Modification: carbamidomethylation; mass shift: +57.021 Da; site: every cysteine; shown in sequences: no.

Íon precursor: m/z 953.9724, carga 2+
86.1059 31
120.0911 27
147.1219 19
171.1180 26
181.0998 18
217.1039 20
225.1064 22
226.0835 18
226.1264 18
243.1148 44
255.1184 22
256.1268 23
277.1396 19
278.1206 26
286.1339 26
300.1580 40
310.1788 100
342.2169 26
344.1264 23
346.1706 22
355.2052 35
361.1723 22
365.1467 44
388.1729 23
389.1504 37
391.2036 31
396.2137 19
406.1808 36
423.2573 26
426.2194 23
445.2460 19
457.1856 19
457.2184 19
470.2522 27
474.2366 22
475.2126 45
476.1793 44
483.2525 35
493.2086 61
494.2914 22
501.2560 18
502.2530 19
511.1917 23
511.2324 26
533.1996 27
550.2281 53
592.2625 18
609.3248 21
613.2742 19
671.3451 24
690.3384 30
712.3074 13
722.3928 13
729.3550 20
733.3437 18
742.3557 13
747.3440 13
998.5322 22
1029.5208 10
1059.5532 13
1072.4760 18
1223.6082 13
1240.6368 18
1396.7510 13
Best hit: (pyro)-QNSPTGVQNYLLDAIYK [99%]
Modified residues: cyclisation to pyroglutamate on the N-terminus
Chemical formula: C86H131N21O28
Monoisotopic mass: 1905.9472 Da
Matched intensity: 35%
Bond coverage: 10 of 16
Protein's organism: Helicobacter pylori
Observed mass: 1905.930 Da
Order not shown by the fragments: Q1-N2, S3-T5, G6-V7, Q8-N9, Y16-K17
Assignments: 310.18 [y2 +YK], 423.26 [y3 +I], 494.29 [y4 +A], 609.32 [y5 +D], 722.39 [y6 +L], 998.53 [y8 +YL], 1240.64 [y10 +QN], 1396.75 [y12 +GV], 226.08 [b2 +(pyro)-QN], 511.23 [b5 +SPT], 1072.48 [b10], 1223.61 [y10-NH3], 690.34 [y12-NH3(2+)], 493.21 [b5-H2O], 550.23 [b6-H2O], 256.13 [internal PTG], 300.16 [internal LDA], 391.20 [internal NYL], 483.25 [internal PTGVQ]

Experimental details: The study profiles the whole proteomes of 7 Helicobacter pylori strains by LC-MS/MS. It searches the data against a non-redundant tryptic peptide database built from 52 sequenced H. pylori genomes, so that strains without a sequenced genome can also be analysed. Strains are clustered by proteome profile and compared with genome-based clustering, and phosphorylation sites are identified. Conditions of this sample: organism: Helicobacter pylori. Proteins were proteolysed with trypsin.